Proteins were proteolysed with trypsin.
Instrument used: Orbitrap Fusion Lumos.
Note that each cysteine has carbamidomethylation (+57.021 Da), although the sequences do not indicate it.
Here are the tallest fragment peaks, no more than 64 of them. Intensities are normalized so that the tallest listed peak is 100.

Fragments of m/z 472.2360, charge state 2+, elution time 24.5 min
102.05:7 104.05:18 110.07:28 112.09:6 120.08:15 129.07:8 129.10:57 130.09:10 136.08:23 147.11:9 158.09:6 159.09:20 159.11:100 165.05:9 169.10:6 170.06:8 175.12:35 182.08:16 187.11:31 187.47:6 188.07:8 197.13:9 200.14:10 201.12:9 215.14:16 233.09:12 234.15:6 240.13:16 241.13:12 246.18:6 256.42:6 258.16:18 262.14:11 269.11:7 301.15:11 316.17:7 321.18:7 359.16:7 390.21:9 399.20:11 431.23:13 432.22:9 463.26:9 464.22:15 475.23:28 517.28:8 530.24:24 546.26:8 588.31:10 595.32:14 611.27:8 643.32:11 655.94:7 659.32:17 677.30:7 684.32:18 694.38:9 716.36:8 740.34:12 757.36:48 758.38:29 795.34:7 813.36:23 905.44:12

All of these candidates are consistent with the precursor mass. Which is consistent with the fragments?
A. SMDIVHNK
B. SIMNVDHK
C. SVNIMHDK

C, i.e. SVNIMHDK. b and y ions with a match: 2 for A, 3 for B and 8 for C.

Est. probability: 0.99
Fragment matches: {"y1": 147.11, "y2": 262.14, "y3": 399.20, "y4": 530.24, "y5": 643.32, "y6": 757.36, "b2": 187.11, "b3": 301.15, "y1-H2O": 129.10, "y1-NH3": 130.09, "y6-NH3": 740.34, "b2-H2O": 169.10, "a2": 159.11, "imm. M": 104.05, "imm. H": 110.07}